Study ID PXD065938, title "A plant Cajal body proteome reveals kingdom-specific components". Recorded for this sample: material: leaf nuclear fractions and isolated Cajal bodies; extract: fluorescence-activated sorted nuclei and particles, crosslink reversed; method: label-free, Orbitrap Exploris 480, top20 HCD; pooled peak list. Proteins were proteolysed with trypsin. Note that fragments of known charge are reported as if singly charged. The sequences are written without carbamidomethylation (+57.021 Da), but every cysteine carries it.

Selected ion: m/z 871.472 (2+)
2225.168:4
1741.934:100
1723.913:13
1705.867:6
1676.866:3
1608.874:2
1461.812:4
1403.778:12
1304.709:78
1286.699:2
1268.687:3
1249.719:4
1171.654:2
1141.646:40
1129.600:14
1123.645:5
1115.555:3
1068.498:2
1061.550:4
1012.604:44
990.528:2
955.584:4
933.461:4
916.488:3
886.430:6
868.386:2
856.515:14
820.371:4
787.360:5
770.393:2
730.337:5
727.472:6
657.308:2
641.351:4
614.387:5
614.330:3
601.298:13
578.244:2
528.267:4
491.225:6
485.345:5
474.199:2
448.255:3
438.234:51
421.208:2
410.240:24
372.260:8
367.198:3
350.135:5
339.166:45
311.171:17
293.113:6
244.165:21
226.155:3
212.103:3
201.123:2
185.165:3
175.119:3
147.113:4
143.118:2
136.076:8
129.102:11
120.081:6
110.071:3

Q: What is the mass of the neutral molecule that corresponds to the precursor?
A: 1740.929 Da, from (m/z − 1.00728) × 2.

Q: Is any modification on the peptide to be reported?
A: Yes. What should be reported: cyclisation to pyroglutamate on the N-terminus.

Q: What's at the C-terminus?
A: Lysine [K].

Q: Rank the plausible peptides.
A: {"[Gln->pyro-Glu]-QNLVYEGVELELKPK": "firm, 99%"}

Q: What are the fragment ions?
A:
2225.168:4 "n/a"
1741.934:100 "prec"
1723.913:13 "n/a"
1705.867:6 "n/a"
1676.866:3 "n/a"
1608.874:2 "n/a"
1461.812:4 "n/a"
1403.778:12 "y12"
1304.709:78 "y11"
1286.699:2 "y11-H2O"
1268.687:3 "n/a"
1249.719:4 "n/a"
1171.654:2 "n/a"
1141.646:40 "y10"
1129.600:14 "n/a"
1123.645:5 "y10-H2O"
1115.555:3 "n/a"
1068.498:2 "n/a"
1061.550:4 "n/a"
1012.604:44 "y9"
990.528:2 "n/a"
955.584:4 "y8"
933.461:4 "n/a"
916.488:3 "n/a"
886.430:6 "b8"
868.386:2 "n/a"
856.515:14 "y7"
820.371:4 "n/a"
787.360:5 "b7"
770.393:2 "n/a"
730.337:5 "b6"
727.472:6 "y6"
657.308:2 "n/a"
641.351:4 "n/a"
614.387:5 "y5"
614.330:3 "n/a"
601.298:13 "b5"
578.244:2 "n/a"
528.267:4 "n/a"
491.225:6 "n/a"
485.345:5 "y4"
474.199:2 "n/a"
448.255:3 "n/a"
438.234:51 "b4"
421.208:2 "b4-NH3"
410.240:24 "a4"
372.260:8 "y3"
367.198:3 "n/a"
350.135:5 "internal-YEG"
339.166:45 "b3"
311.171:17 "a3"
293.113:6 "internal-YE"
244.165:21 "y2"
226.155:3 "y2-H2O"
212.103:3 "n/a"
201.123:2 "n/a"
185.165:3 "n/a"
175.119:3 "n/a"
147.113:4 "y1"
143.118:2 "n/a"
136.076:8 "Imm-Y"
129.102:11 "y1-H2O"
120.081:6 "n/a"
110.071:3 "n/a"

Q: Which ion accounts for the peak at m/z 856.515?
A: The signal at m/z 856.515 is annotated y7: the last 7 residues (ELELKPK), charge 1+.

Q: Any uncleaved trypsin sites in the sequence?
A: Zero missed sites.

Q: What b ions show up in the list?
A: b3, b4, b5, b6, b7 and b8.

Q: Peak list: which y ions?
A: y1, y2, y3, y4, y5, y6, y7, y8, y9, y10, y11 and y12.